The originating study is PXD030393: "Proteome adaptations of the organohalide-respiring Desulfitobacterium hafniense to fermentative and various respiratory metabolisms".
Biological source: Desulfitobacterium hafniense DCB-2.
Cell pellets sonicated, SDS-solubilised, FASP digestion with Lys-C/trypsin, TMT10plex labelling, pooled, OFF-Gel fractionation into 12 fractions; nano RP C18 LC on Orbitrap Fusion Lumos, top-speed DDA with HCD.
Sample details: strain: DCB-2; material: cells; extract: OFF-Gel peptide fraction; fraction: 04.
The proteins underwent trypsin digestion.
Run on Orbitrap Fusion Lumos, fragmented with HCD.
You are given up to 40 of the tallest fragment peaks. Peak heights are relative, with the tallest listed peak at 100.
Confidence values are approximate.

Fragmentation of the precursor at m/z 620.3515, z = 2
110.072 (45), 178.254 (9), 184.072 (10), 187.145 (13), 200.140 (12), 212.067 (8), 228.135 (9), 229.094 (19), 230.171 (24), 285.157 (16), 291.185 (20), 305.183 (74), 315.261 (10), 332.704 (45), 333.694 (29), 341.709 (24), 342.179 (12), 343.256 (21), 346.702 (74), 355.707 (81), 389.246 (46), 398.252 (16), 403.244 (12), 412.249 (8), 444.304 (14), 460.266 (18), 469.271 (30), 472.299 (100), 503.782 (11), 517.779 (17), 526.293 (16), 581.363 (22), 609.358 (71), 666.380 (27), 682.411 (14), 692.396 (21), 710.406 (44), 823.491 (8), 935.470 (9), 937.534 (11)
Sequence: (tmt)-LEHTINNLG 99%
Molecular formula: C51[13C]4H91N14[15N]O17
Calculated monoisotopic mass: 1238.6822 Da
Matched intensity: 68%
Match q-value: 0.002
Protein match: Flagellin (Dhaf_4189, B8FTV4)
Protein's organism: Desulfitobacterium hafniense
Termini: one end was not made by the enzyme
Marked peaks:
110.07 H immonium
200.14 int(IN-28)
228.14 int(IN)
229.09 int(NN)
230.17 tag ion
285.16 y3-18
315.26 a1
342.18 int(INN)
343.26 b1
346.70 b4-18^2
355.71 b4^2
403.24 b5-18^2
412.25 b5^2
444.30 a2
460.27 b6-18^2
469.27 b6^2
472.30 b2
517.78 b7-17^2
526.29 b7^2
581.36 a3
609.36 b3
682.41 a4
692.40 b4-18
710.41 b4
823.49 b5
937.53 b6